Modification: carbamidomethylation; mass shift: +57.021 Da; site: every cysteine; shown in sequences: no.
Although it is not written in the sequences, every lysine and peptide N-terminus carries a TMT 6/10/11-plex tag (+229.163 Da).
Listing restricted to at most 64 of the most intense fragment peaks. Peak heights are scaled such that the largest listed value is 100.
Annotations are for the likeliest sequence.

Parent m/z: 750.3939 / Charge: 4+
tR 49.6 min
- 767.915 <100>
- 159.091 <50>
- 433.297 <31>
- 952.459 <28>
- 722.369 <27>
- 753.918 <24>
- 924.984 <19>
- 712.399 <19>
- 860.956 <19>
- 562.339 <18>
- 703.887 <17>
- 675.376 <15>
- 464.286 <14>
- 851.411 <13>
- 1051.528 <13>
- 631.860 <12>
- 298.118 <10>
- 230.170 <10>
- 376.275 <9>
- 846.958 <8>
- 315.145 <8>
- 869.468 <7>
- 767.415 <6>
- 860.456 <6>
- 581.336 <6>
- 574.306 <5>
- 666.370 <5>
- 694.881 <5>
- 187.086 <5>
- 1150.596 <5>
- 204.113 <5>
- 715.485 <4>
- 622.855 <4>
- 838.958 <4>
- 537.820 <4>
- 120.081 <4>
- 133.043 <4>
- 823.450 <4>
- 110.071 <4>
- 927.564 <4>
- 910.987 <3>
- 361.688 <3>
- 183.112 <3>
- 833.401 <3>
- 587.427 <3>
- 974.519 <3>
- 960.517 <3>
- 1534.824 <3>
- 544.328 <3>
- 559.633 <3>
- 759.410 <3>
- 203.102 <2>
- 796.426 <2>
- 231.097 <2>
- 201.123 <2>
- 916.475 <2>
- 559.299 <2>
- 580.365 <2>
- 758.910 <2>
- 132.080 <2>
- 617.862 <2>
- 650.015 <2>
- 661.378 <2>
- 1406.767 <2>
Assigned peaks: 120.081 F immonium, 133.043 C(cam) immonium, 159.091 W immonium, 183.112 int VT-H2O, 201.123 int VT, 203.102 int TE-CO, 230.170 whole tag, 231.097 int TE, 315.145 int QW, 361.688 y_4++, 376.275 y_1, 433.297 y_2, 464.286 b_4++, 537.820 b_5++, 544.328 y_3-H2O, 562.339 y_3, 581.336 b_6++, 587.427 b_1, 622.855 b_7-H2O++, 631.860 b_7++, 666.370 b_8-H2O++, 675.376 b_8++, 694.881 b_9-H2O++, 703.887 b_9++, 715.485 b_2, 722.369 y_4, 758.910 b_10-H2O++, 759.410 b_10-NH3++, 767.915 b_10++, 833.401 y_5-H2O, 851.411 y_5, 860.956 b_11++, 916.475 b_12-NH3++, 924.984 b_12++, 927.564 b_4, 952.459 y_6, 974.519 b_13++, 1051.528 y_7, 1150.596 y_8, 1406.767 b_9, 1534.824 b_10
ID: KQPDFSTSGQWQVVTECEGK (0.99)
PTMs: only the fixed ones
Elemental formula: C123[13C]12H211N30[15N]3O41S
Calculated monoisotopic mass: 2997.5475 Da
Precursor error: -0.3 ppm
Share of listed intensity explained: 79%
Bonds covered: 18 of 19
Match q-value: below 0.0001
Protein: Flavin-containing monooxygenase 5 (Fmo5, P97872)
Species: Mus musculus
Precursor neutral mass: 2997.546 Da
Residues the ladder does not order: P3-D4

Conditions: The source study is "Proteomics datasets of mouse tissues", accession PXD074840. Source organism: Mus musculus. Experimental condition: strain: C57BL/6N; sex: male and female mixed in TMT set. Enzymatic digestion was performed using trypsin. The fragmentation method was HCD, and the measurements were made on Orbitrap Exploris 240.